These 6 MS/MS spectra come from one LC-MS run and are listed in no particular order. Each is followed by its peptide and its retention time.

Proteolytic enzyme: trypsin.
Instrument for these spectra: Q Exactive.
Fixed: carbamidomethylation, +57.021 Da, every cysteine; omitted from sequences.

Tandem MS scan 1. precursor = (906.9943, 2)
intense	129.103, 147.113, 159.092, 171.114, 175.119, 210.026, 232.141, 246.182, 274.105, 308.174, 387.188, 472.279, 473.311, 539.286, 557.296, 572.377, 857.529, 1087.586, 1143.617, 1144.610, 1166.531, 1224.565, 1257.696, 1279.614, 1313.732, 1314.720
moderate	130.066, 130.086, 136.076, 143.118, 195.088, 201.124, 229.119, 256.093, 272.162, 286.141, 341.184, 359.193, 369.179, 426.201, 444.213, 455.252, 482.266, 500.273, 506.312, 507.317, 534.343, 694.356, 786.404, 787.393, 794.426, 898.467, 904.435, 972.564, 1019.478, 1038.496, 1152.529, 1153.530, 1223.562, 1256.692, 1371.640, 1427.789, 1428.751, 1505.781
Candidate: IGTDLGLGNDWVVNIVK
Reliability: 99%
Annotation: 129.103 [y1-H2O] | 130.086 [y1-NH3] | 143.118 [a2] | 147.113 [y1] | 159.092 [immonium W] | 171.114 [b2] | 246.182 [y2] | 256.093 [int(GTD-H2O)] | 272.162 [b3] | 274.105 [int(GTD)] | 286.141 [int(DLG)] | 359.193 [a4] | 369.179 [b4-H2O] | 387.188 [b4] | 472.279 [a5] | 473.311 [y4] | 482.266 [b5-H2O] | 500.273 [b5] | 539.286 [b6-H2O] | 557.296 [b6] | 572.377 [y5] | 857.529 [y7] | 972.564 [y8] | 1143.617 [y10] | 1256.692 [y11] | 1313.732 [y12]
Probable second peptide in the scan: VAHVVPMLSLDNAFADEDVSEFVGR (3+), giving 175.119 [y1] | 232.141 [y2] | 308.174 [b3] | 506.312 [b5] | 694.356 [y6] | 1152.529 [y10] | 1223.562 [y11]
Elution time: 123.9 minutes

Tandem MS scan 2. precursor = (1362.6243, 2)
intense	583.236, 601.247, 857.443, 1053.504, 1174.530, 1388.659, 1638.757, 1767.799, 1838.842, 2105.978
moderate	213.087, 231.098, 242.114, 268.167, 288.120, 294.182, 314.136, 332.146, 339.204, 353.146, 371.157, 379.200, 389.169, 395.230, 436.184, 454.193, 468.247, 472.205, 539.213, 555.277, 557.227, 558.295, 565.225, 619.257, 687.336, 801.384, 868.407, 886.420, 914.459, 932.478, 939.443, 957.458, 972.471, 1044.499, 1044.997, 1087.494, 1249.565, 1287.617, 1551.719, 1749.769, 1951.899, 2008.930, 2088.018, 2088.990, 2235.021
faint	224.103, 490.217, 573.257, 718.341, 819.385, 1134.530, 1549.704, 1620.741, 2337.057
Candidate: GTTETEPGLAESYTISDDGLEYTFK
Reliability: 99%
Annotation: 213.087 [int(TE-H2O)] | 231.098 [int(TE)] | 242.114 [b3-H2O] | 268.167 [int(PGL)] | 288.120 [int(AES)] | 294.182 [y2] | 314.136 [int(TTE-H2O)] | 332.146 [int(TTE)] | 339.204 [int(PGLA)] | 371.157 [b4-H2O] | 389.169 [b4] | 395.230 [y3] | 468.247 [int(PGLAE)] | 472.205 [b5-H2O] | 490.217 [b5] | 555.277 [int(PGLAES)] | 558.295 [y4] | 601.247 [b6-H2O] | 619.257 [b6] | 687.336 [y5] | 857.443 [y7] | 868.407 [b9-H2O] | 886.420 [b9] | 939.443 [b10-H2O] | 957.458 [b10] | 972.471 [y8] | 1044.499 [y19-H2O^2] | 1044.997 [y19-NH3^2] | 1053.504 [y19^2] | 1087.494 [y9] | 1174.530 [y10] | 1287.617 [y11] | 1388.659 [y12] | 1551.719 [y13] | 1620.741 [y14-H2O] | 1638.757 [y14] | 1749.769 [y15-H2O] | 1767.799 [y15] | 1838.842 [y16] | 1951.899 [y17] | 2008.930 [y18] | 2088.018 [y19-H2O] | 2088.990 [y19-NH3] | 2105.978 [y19] | 2235.021 [y20]
Elution time: 115.6 minutes

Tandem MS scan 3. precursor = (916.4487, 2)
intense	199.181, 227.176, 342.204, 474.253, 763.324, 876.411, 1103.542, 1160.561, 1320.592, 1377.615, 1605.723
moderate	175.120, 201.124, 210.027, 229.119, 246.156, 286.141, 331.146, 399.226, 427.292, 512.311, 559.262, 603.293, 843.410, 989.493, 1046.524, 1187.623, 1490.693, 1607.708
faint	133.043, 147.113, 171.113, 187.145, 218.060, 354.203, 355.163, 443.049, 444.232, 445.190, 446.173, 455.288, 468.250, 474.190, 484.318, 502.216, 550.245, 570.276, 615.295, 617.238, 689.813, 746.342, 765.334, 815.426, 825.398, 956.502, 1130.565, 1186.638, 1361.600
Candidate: ILDIGCGGGLLCEPMAR
Reliability: 98%
Annotation: 133.043 [immonium C(cam)] | 171.113 [int(IG)] | 175.120 [y1] | 199.181 [a2] | 201.124 [int(LD-CO)] | 218.060 [int(GC)] | 227.176 [b2] | 229.119 [int(LD)] | 246.156 [y2] | 286.141 [int(DIG)] | 331.146 [int(IGC)] | 342.204 [b3] | 399.226 [int(LDIG)] | 427.292 [a4] | 444.232 [int(GLLC)] | 446.173 [int(DIGC)] | 455.288 [b4] | 474.253 [y4] | 484.318 [a5] | 512.311 [b5] | 603.293 [y5] | 763.324 [y6] | 825.398 [b9-H2O] | 843.410 [b9] | 876.411 [y7] | 956.502 [b10] | 989.493 [y8] | 1046.524 [y9] | 1103.542 [y10] | 1160.561 [y11] | 1320.592 [y12] | 1377.615 [y13] | 1490.693 [y14] | 1605.723 [y15]
Elution time: 111.9 minutes

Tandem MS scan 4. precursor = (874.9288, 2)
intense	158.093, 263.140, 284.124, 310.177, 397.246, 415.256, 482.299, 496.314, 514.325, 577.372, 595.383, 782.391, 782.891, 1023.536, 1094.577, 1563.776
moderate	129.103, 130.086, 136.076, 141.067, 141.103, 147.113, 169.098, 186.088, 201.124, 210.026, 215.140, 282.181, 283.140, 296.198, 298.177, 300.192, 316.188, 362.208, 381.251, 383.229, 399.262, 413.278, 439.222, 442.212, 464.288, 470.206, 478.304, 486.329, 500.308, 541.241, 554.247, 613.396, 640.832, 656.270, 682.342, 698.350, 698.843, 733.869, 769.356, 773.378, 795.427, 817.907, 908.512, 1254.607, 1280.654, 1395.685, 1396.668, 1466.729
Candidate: NAPADWADLLKDEYK
Reliability: 99%
Annotation: 129.103 [y1-H2O] | 130.086 [y1-NH3] | 136.076 [immonium Y] | 147.113 [y1] | 158.093 [a2] | 186.088 [b2] | 283.140 [b3] | 284.124 [int(PAD)] | 310.177 [y2] | 439.222 [y3] | 470.206 [int(PADW)] | 541.241 [int(PADWA)] | 554.247 [y4] | 640.832 [y10^2] | 656.270 [int(PADWAD)] | 682.342 [y5] | 698.350 [y11^2] | 733.869 [y12^2] | 773.378 [y13-H2O^2] | 782.391 [y13^2] | 782.891 [y13^2 isotope] | 795.427 [y6] | 817.907 [y14^2] | 908.512 [y7] | 1023.536 [y8] | 1094.577 [y9] | 1280.654 [y10] | 1395.685 [y11] | 1466.729 [y12] | 1563.776 [y13]
Elution time: 113.2 minutes

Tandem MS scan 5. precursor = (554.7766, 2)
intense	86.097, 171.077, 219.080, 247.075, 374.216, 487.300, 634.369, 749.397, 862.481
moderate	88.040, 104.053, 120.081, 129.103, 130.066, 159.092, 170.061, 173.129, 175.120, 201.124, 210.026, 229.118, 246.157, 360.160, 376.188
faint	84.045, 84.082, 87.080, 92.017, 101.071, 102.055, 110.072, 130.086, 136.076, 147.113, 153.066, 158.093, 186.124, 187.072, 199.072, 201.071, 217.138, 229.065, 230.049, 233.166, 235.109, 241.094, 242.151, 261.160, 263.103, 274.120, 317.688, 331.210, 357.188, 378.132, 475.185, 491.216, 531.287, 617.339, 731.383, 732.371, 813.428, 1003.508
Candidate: DMLDFIQAR
Reliability: 99%
Annotation: 84.045 [immonium Q-NH3] | 86.097 [immonium L/I] | 88.040 [a1] | 101.071 [immonium Q] | 104.053 [immonium M] | 120.081 [immonium F] | 158.093 [y1-NH3] | 175.120 [y1] | 201.124 [int(LD-CO)] | 219.080 [a2] | 229.065 [b2-H2O] | 229.118 [int(LD)] | 233.166 [int(FI-CO)] | 235.109 [int(DF-CO)] | 242.151 [int(IQ)] | 246.157 [y2] | 247.075 [b2] | 261.160 [int(FI)] | 263.103 [int(DF)] | 317.688 [y5^2] | 357.188 [y3-NH3] | 360.160 [b3] | 374.216 [y3] | 376.188 [int(LDF)] | 475.185 [b4] | 487.300 [y4] | 617.339 [y5-NH3] | 634.369 [y5] | 731.383 [y6-H2O] | 732.371 [y6-NH3] | 749.397 [y6] | 862.481 [y7]
Elution time: 116.3 minutes

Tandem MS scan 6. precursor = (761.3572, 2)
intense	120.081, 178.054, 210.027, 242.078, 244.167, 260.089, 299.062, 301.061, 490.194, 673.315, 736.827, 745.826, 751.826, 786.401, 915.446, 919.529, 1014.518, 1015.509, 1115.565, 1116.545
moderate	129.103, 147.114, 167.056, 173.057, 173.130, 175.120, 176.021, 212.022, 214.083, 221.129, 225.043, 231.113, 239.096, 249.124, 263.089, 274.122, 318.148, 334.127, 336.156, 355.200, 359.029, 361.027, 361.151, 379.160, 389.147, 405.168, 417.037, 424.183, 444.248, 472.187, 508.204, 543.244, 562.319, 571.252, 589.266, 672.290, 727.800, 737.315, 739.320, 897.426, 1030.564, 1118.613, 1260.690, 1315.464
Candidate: DGSFTVEINDAEPK
Reliability: 99%
Annotation: 120.081 [immonium F] | 129.103 [y1-H2O] | 147.114 [y1] | 173.057 [b2] | 221.129 [int(FT-CO)] | 231.113 [int(FT-H2O)] | 242.078 [b3-H2O] | 244.167 [y2] | 249.124 [int(FT)] | 260.089 [b3] | 318.148 [int(SFT-H2O)] | 336.156 [int(SFT)] | 355.200 [y3-H2O] | 389.147 [b4-H2O] | 444.248 [y4] | 490.194 [b5-H2O] | 508.204 [b5] | 589.266 [b6-H2O] | 673.315 [y6] | 786.401 [y7] | 897.426 [y8-H2O] | 915.446 [y8] | 1014.518 [y9] | 1115.565 [y10]
Elution time: 90.1 minutes